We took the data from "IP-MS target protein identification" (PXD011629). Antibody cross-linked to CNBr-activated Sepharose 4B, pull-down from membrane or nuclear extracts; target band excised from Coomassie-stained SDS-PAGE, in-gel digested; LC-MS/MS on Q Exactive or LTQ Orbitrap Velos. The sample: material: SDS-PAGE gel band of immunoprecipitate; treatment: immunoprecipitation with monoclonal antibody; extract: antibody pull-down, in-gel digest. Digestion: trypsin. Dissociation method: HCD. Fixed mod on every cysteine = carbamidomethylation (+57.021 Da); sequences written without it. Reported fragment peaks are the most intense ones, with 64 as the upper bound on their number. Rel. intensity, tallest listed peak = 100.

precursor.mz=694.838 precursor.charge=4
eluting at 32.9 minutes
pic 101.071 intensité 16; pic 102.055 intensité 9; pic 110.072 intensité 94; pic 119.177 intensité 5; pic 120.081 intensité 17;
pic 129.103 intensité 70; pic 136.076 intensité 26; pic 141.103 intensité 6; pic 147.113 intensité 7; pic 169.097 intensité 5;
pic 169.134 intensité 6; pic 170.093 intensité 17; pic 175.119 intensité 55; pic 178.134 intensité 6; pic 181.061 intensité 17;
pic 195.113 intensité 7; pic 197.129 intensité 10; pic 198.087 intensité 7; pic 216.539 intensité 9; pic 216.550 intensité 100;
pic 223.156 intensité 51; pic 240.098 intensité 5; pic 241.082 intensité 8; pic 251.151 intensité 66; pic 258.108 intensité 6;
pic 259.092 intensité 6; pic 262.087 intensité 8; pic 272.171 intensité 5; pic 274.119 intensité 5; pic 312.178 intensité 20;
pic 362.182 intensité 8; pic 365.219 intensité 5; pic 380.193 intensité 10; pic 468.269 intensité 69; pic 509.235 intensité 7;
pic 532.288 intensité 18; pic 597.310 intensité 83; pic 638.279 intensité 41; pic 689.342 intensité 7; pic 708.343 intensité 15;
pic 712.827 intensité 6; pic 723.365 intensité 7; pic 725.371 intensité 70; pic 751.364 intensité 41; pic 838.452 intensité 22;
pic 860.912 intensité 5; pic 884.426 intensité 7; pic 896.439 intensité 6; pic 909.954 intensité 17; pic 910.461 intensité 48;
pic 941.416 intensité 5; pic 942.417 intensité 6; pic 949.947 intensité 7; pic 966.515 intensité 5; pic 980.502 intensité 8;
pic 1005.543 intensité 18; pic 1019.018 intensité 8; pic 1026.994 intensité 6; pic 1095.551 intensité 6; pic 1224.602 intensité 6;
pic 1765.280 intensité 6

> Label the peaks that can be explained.
110.072 Imm-H
597.310 y5
725.371 y6
468.269 y4
251.151 b2
175.119 y1
223.156 a2
638.279 b5
751.364 b6
838.452 y7
312.178 y2
101.071 Imm-Q
708.343 y6-NH3
380.193 b3
102.055 Imm-E
362.182 b3-H2O
241.082 EE-H2O internal
723.365 a6
509.235 b4
1095.551 y9
258.108 QE internal
259.092 EE internal
712.827 b11++
1224.602 y10
966.515 y8
860.912 y14-NH3++
240.098 QE-H2O internal

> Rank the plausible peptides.
1. HLEEELKCQEQKEEQLQEGVHR - very strong, 99%

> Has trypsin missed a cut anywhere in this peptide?
2 missed, following K7 and K12.

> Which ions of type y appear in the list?
y1, y2, y4, y5, y6, y7, y8, y9 and y10.